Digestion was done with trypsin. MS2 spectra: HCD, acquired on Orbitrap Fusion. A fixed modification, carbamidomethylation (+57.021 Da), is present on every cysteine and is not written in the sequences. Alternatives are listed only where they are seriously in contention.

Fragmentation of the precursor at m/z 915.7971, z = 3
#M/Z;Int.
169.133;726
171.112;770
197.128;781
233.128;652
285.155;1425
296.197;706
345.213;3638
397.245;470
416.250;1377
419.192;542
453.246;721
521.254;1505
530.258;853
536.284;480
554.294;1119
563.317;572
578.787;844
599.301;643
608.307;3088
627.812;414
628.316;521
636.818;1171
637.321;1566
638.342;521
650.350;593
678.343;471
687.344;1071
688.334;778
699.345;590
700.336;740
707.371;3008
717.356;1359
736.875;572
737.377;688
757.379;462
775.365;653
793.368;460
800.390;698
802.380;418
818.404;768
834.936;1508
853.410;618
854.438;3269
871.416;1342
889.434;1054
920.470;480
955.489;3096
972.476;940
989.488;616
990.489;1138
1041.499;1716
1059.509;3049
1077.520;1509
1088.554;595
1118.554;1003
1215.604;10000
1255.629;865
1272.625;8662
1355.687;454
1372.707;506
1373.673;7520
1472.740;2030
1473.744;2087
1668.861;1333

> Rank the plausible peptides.
VANPATYTATSPVVTGPYTFGSFAPTK, 99%

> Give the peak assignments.
  345.21 y3
  416.25 y4
  563.32 y5
  650.35 y6
  707.37 y7
  854.44 y8
  955.49 y9
  1118.55 y10
  1215.60 y11
  608.31 y11(2+)
  1272.63 y12
  636.82 y12(2+)
  1373.67 y13
  687.34 y13(2+)
  1472.74 y14
  736.88 y14(2+)
  1668.86 y16
  834.94 y16(2+)
  171.11 b2
  285.16 b3
  453.25 b5
  554.29 b6
  717.36 b7
  818.40 b8
  889.43 b9
  990.49 b10
  1077.52 b11
  1372.71 b14
  599.30 y11-H2O(2+)
  627.81 y12-H2O(2+)
  920.47 y18-NH3(2+)
  536.28 b6-H2O
  699.35 b7-H2O
  700.34 b7-NH3
  800.39 b8-H2O
  972.48 b10-H2O
  1059.51 b11-H2O
  1255.63 b13-H2O
  1355.69 b14-NH3
  169.13 int PV-CO
  197.13 int PV
  296.20 int PVV
  397.25 int PVVT
  419.19 int TGPY
  628.32 y12-H2O(2+) iso1
  637.32 y12(2+) iso1
  737.38 y14(2+) iso1
  1473.74 y14 iso1

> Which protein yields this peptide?
Oligopeptide-binding protein AppA (appA2, A0A0D8FSY8), residues 194 to 220.

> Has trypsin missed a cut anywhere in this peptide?
There are none.